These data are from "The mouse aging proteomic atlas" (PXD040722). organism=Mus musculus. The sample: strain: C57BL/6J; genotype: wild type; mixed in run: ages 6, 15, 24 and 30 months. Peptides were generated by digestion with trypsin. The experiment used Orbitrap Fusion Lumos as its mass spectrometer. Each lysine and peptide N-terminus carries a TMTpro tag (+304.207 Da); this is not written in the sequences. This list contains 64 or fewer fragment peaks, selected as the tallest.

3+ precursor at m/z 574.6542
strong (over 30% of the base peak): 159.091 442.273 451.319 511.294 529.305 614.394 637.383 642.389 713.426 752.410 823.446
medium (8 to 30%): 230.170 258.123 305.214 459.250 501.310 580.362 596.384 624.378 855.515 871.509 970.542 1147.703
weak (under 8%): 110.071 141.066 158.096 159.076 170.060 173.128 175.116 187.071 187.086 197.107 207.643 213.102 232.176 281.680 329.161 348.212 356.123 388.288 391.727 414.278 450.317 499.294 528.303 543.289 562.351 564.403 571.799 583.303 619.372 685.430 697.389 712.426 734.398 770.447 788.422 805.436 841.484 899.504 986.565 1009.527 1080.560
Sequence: HSIAWADGEK (0.99)
Modifications: only the fixed ones | Precursor error: +0.8 ppm | Explained intensity: 84% | Bond coverage: 9 of 9 | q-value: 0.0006 | Organism: Mus musculus | Observed mass: 1720.941 Da | Stretches of unproven order: none
Explained peaks: immonium H (110.071) | internal AD-28 (159.076) | immonium W (159.091) | internal AD (187.071) | internal AW (258.123) | y2-18(2+) (281.680) | whole tag (305.214) | internal AWA (329.161) | b4-18(2+) (348.212) | a1 (414.278) | b1 (442.273) | y1 (451.319) | a2 (501.310) | b2-18 (511.294) | b2 (529.305) | b7(2+) (543.289) | y2-18 (562.351) | b8(2+) (571.799) | y2 (580.362) | a3 (614.394) | y3-18 (619.372) | b3-18 (624.378) | y3 (637.383) | b3 (642.389) | a4 (685.430) | b4 (713.426) | y4-18 (734.398) | y4 (752.410) | y5-18 (805.436) | y5 (823.446) | a5 (871.509) | b5 (899.504) | b6 (970.542) | y6 (1009.527) | y7 (1080.560)